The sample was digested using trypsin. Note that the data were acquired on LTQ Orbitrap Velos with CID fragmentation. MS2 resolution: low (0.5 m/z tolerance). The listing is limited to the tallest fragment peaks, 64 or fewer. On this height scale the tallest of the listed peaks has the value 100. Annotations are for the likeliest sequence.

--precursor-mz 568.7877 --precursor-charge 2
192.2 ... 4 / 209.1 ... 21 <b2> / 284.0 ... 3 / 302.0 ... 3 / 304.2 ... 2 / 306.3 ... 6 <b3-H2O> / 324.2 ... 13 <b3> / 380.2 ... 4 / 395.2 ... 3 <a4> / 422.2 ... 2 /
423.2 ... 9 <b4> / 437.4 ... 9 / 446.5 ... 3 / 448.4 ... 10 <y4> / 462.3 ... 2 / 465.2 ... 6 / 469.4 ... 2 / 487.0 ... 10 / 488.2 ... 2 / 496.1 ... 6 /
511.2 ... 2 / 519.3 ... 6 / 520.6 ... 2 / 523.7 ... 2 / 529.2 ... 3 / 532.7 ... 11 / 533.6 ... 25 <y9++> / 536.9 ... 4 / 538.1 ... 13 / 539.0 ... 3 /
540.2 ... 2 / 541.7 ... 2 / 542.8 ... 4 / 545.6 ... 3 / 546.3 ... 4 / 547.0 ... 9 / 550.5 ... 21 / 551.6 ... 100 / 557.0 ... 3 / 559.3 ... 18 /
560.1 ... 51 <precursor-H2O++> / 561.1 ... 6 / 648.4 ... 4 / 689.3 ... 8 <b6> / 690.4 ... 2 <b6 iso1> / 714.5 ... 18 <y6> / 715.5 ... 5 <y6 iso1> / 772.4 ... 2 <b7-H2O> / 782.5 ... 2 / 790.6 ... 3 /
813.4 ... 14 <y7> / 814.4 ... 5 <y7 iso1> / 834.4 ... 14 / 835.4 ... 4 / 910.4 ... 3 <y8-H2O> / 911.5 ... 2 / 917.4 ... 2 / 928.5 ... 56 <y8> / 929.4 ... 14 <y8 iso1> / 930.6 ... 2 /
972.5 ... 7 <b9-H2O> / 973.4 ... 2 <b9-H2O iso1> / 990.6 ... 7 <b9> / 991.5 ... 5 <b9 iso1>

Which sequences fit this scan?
{"AHDVHETTVK": "confident, 99%"}

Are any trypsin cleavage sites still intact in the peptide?
Zero.